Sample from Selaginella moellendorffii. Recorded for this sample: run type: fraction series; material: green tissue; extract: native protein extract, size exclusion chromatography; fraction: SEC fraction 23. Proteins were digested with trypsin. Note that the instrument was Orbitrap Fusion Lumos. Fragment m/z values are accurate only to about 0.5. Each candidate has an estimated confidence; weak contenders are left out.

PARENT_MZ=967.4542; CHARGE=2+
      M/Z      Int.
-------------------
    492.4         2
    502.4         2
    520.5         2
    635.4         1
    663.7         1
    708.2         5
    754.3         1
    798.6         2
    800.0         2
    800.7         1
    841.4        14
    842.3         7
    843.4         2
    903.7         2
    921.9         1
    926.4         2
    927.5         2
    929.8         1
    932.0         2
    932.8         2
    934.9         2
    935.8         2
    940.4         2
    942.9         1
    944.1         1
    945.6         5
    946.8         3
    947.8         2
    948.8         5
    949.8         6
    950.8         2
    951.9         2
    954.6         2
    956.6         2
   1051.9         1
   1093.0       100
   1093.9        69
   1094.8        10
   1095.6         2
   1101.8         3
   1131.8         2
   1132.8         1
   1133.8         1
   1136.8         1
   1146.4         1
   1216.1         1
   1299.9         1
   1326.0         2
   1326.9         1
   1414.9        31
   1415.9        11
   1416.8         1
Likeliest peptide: FTTGIPSEGVFYSDSNGR
Estimated confidence: 0.90
Modified residues: none | Monoisotopic mass: 1932.8854 Da | Precursor error: +4.4 ppm | Intensity explained: 20% | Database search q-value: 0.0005 | Stretches of unproven order: F1-I5, P6-E8, G9-V10, F11-R18
Identified fragments: 945.6 [y8]; 1101.8 [y10]; 1414.9 [y13]; 708.2 [y13^2]; 520.5 [b5]; 927.5 [y8-18]; 502.4 [b5-18]; 946.8 [y8+i]; 1415.9 [y13+i]